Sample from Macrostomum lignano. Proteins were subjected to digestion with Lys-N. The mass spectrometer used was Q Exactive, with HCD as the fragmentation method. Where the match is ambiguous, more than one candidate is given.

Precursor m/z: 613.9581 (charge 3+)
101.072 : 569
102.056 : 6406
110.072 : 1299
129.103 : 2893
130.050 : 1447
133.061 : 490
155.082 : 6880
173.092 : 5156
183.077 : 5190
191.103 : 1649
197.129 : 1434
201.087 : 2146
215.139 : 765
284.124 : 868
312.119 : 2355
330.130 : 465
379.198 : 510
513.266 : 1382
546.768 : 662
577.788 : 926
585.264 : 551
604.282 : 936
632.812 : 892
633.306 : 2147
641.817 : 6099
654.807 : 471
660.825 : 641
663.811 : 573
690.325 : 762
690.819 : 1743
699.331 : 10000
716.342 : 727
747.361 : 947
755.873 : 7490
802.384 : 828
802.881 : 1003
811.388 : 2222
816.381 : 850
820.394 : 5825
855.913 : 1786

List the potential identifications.
  EAELDQEQRRHQETA (0.99)

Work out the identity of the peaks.
699.331	y11^2
755.873	y12^2
102.056	a1
641.817	y10^2
820.394	y13^2
183.077	b2-H2O
173.092	a2
312.119	b3-H2O
811.388	y13-H2O^2
633.306	y10-NH3^2
201.087	b2
855.913	y14^2
690.819	y11-NH3^2
191.103	y2
513.266	y8^2
110.072	immonium H
747.361	y12-NH3^2
577.788	y9^2
632.812	y10-H2O^2
816.381	b13-H2O^2
690.325	y11-H2O^2
101.072	immonium Q
585.264	y5
330.130	b3

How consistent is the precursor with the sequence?
Compared with the calculated m/z (613.9575), the error amounts to +1.0 ppm.

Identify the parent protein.
Paramyosin (A0A1I8JI03), residues 1849 to 1863; number of other genes with the same peptide: 3.